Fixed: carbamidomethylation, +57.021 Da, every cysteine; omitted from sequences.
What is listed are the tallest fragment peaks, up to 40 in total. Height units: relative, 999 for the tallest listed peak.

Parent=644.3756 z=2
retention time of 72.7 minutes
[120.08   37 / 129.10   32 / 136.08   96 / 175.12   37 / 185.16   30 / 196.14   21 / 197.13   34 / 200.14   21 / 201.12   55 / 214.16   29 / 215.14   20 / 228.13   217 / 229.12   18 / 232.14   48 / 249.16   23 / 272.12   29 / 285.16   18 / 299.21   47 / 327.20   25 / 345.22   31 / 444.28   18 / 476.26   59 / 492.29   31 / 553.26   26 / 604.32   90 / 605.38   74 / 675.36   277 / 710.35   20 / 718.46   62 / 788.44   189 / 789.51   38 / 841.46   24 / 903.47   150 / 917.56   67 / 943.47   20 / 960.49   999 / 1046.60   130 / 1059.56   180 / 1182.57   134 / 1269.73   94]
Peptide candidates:
#1 QLEQAILAVFR - high
Modified residues: none
Explained intensity: 14%
Residues the ladder does not order: Q1-L2, Q4-A5, A8-F10
Interpreted peaks:
m/z 175.12: y1
m/z 492.29: y4
m/z 605.38: y5
m/z 718.46: y6
m/z 917.56: y8
m/z 1046.60: y9
m/z 553.26: b5-NH3
m/z 214.16: a2
m/z 120.08: immonium F

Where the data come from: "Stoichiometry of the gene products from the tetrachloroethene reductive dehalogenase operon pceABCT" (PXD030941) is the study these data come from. Cleavage enzyme: trypsin. Spectra were acquired on Orbitrap Exploris 480.